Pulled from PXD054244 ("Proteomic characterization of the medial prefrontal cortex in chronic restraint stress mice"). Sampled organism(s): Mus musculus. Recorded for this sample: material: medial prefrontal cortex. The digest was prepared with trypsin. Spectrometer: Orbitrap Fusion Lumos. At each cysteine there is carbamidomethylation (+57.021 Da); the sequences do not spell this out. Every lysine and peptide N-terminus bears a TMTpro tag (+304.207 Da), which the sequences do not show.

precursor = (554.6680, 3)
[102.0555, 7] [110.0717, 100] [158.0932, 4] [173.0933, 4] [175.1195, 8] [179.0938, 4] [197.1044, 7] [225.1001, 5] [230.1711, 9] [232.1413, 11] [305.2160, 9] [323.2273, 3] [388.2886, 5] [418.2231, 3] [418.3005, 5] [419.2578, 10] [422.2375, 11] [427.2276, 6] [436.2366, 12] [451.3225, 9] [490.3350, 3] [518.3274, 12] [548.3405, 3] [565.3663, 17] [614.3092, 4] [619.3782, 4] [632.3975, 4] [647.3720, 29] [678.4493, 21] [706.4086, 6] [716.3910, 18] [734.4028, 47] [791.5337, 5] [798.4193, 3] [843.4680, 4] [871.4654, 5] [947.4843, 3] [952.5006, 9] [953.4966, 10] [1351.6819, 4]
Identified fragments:
y(1) +K 451.3225
y(2) +N 565.3663
y(3) +L 678.4493
y(4) +L 791.5337
b(1) +N 419.2578
b(2) +V 518.3274
b(3) +E 647.3720
b(4) +S 734.4028
b(5) +H 871.4654
b(5)^2 436.2366
y(2)-17 548.3405
b(4)-18 716.3910
b(5)-18^2 427.2276
a(2) 490.3350
a(3) 619.3782
a(4) 706.4086
a(5) 843.4680
internal SH-28 197.1044
internal SH 225.1001
Imm-E 102.0555
Imm-H 110.0717
whole tag 305.2160
Top candidate: NVESHLLNK, 99%
Bonds covered: 8 of 8; Taxon: Mus musculus; Precursor neutral mass: 1660.982 Da